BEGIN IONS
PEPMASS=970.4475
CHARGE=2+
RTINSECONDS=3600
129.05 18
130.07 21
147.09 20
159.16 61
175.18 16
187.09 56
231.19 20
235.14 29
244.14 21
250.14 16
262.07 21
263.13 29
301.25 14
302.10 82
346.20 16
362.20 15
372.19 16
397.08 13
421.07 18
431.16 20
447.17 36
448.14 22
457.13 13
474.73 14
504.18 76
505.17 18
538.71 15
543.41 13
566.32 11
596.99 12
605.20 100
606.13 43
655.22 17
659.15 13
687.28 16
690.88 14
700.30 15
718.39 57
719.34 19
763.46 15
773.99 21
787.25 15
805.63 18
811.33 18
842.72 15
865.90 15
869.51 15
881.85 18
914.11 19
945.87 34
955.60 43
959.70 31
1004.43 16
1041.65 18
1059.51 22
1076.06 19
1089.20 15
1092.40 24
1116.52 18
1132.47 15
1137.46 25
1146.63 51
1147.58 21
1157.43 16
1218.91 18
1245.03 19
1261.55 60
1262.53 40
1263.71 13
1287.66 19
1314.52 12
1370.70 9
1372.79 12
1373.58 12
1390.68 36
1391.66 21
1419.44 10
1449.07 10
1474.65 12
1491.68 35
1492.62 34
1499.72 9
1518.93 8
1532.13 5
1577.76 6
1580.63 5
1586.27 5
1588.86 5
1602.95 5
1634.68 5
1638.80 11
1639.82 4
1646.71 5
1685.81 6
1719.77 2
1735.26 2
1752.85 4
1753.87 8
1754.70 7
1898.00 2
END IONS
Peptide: SVDFTEDSNNLLTGGQDK
Confidence: secure, 99%
Could also be: none close
PTMs: none
Elemental formula: C80H126N22O34
Intensity explained: 53%
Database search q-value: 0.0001
Measured neutral mass: 1938.880 Da
What each peak is: 129.05 is y1-H2O, 130.07 is y1-NH3, 147.09 is y1, 159.16 is a2, 187.09 is b2, 244.14 is y2-H2O, 262.07 is y2, 302.10 is b3, 372.19 is y3-H2O, 431.16 is b4-H2O, 447.17 is y4, 504.18 is y5, 505.17 is y5 13C, 605.20 is y6, 606.13 is y6 13C, 700.30 is y7-H2O, 718.39 is y7, 719.34 is y7 13C, 1059.51 is y10, 1092.40 is b10-NH3, 1146.63 is y11, 1147.58 is y11 13C, 1261.55 is y12, 1262.53 is y12 13C, 1373.58 is y13-NH3, 1390.68 is y13, 1391.66 is y13 13C, 1474.65 is y14-NH3, 1491.68 is y14, 1492.62 is y14 13C, 1638.80 is y15, 1639.82 is y15 13C, 1753.87 is y16, 1754.70 is y16 13C

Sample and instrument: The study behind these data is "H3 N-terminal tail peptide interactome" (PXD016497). Organism of origin: Xenopus laevis. Sample conditions: material: egg extract; extract: biotinylated H3.3 N-terminal tail peptide pull-down, streptavidin beads. enzyme=trypsin. Run on Orbitrap Fusion, fragmented with HCD. Expect fragment mass errors of up to 0.5 m/z.